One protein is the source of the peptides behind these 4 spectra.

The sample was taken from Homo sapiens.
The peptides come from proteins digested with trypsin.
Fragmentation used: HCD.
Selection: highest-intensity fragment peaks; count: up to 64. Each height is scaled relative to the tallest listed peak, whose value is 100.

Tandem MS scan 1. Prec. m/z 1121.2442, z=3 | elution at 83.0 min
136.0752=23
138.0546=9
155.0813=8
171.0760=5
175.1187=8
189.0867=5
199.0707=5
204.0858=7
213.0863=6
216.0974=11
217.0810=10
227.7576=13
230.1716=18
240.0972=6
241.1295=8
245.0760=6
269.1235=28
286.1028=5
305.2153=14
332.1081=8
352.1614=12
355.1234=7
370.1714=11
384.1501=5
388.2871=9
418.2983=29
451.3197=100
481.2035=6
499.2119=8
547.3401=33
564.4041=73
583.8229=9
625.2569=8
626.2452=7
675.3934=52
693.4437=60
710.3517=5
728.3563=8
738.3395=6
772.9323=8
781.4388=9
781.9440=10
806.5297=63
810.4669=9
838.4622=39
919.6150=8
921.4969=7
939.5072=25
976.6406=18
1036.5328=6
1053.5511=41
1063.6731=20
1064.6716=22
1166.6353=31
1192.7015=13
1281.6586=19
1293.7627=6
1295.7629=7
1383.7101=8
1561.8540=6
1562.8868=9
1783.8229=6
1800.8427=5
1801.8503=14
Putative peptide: [TMTpro]-LEQYTNIDTSSEDPGNTESGILELK[TMTpro]
Estimated probability: 99%
Ion assignments:
451.3197 y1
564.4041 y2
693.4437 y3
806.5297 y4
919.6150 y5
976.6406 y6
1063.6731 y7
1192.7015 y8
1293.7627 y9
1561.8540 y12
781.4388 y12(2+)
418.2983 b1
547.3401 b2
675.3934 b3
838.4622 b4
939.5072 b5
1053.5511 b6
1166.6353 b7
1281.6586 b8
1800.8427 b13
772.9323 y12-NH3(2+)
921.4969 b5-H2O
1036.5328 b6-NH3
1783.8229 b13-NH3
810.4669 a4
155.0813 PG internal
171.0760 TS-H2O internal
189.0867 TS internal
199.0707 DT-H2O internal
213.0863 DP internal
216.0974 TN internal
217.0810 DT internal
245.0760 ED internal
269.1235 PGN internal
332.1081 SED internal
370.1714 PGNT internal
384.1501 DPGN internal
499.2119 PGNTE internal
136.0752 immonium Y
305.2153 cleaved tag
781.9440 y12(2+) 13C
1064.6716 y7 13C

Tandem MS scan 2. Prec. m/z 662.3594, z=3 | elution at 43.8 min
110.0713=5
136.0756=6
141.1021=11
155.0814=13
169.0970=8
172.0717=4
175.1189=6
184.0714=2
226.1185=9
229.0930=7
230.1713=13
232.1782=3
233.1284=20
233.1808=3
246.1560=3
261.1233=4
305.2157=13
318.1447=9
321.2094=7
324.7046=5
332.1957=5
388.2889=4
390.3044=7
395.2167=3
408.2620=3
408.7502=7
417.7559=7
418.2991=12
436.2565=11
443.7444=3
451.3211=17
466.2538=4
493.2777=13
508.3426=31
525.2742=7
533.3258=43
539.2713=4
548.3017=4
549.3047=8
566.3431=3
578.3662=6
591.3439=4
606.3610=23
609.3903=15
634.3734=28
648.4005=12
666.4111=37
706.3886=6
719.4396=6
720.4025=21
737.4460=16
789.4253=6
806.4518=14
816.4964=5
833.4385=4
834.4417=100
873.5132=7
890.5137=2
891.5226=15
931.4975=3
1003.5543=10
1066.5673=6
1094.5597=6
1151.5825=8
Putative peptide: [TMTpro]-MGLGGNPYGPAGTGK[TMTpro]
Estimated probability: 90%
Ion assignments:
451.3211 y1
508.3426 y2
609.3903 y3
666.4111 y4
737.4460 y5
417.7559 y6(2+)
891.5226 y7
436.2565 b1
493.2777 b2
606.3610 b3
720.4025 b5
834.4417 b6
931.4975 b7
1094.5597 b8
1151.5825 b9
648.4005 y4-H2O
324.7046 y4-H2O(2+)
719.4396 y5-H2O
816.4964 y6-H2O
408.7502 y6-H2O(2+)
873.5132 y7-H2O
408.2620 a1
578.3662 a3
806.4518 a6
1066.5673 a8
141.1021 PA-CO internal
155.0814 GP internal
169.0970 PA internal
172.0717 GN internal
226.1185 GPA internal
229.0930 GGN internal
233.1284 PY-CO internal
261.1233 PY internal
318.1447 PYG internal
136.0756 immonium Y
305.2157 cleaved tag

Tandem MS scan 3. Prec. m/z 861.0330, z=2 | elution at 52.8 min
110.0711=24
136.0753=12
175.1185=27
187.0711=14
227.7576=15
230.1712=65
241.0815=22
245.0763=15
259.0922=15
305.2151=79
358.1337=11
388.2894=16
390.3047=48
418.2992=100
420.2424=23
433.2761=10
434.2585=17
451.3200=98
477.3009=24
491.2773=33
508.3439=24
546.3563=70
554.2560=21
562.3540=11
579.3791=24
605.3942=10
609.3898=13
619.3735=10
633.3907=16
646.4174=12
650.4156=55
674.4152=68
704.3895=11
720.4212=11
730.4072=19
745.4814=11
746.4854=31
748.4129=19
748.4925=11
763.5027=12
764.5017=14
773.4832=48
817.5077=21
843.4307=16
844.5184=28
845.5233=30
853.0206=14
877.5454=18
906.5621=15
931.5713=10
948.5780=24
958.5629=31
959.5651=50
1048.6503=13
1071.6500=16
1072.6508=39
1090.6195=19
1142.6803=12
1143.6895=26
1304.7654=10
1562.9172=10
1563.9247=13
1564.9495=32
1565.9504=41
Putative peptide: [TMTpro]-IQQVANIAQK[TMTpro]
Estimated probability: 99%
Ion assignments:
451.3200 y1
579.3791 y2
650.4156 y3
763.5027 y4
877.5454 y5
948.5780 y6
418.2992 b1
546.3563 b2
674.4152 b3
773.4832 b4
844.5184 b5
958.5629 b6
1071.6500 b7
1142.6803 b8
562.3540 y2-NH3
633.3907 y3-NH3
390.3047 a1
646.4174 a3
305.2151 cleaved tag
845.5233 b5 13C

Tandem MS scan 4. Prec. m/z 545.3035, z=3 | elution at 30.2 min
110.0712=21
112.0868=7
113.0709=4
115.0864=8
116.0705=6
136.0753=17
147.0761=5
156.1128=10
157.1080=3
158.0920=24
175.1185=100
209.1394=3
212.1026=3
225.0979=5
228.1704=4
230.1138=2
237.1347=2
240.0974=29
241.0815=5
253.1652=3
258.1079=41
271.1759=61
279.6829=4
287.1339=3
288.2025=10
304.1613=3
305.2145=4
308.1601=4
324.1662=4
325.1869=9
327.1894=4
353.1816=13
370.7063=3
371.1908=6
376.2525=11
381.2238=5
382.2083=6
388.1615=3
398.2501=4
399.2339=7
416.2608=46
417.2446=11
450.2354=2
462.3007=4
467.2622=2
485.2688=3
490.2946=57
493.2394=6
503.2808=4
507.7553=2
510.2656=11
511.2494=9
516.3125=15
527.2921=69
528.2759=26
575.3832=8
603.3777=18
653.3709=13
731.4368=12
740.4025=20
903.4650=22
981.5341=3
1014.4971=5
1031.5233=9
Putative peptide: [TMTpro]-ANIQYSHVLER
Estimated probability: 99%
Ion assignments:
175.1185 y1
304.1613 y2
417.2446 y3
516.3125 y4
653.3709 y5
327.1894 y5(2+)
740.4025 y6
370.7063 y6(2+)
903.4650 y7
1031.5233 y8
382.2083 y9(3+)
376.2525 b1
490.2946 b2
603.3777 b3
731.4368 b4
981.5341 b6
157.1080 y1-H2O
158.0920 y1-NH3
287.1339 y2-NH3
399.2339 y3-H2O
1014.4971 y8-NH3
507.7553 y8-NH3(2+)
462.3007 a2
575.3832 a3
209.1394 HV-CO internal
225.0979 SH internal
237.1347 HV internal
324.1662 SHV internal
388.1615 YSH internal
110.0712 immonium H
112.0868 immonium R-NH3
136.0753 immonium Y
305.2145 cleaved tag

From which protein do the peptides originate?
Cytoplasmic dynein 2 heavy chain 1 (DYNC2H1, Q8NCM8).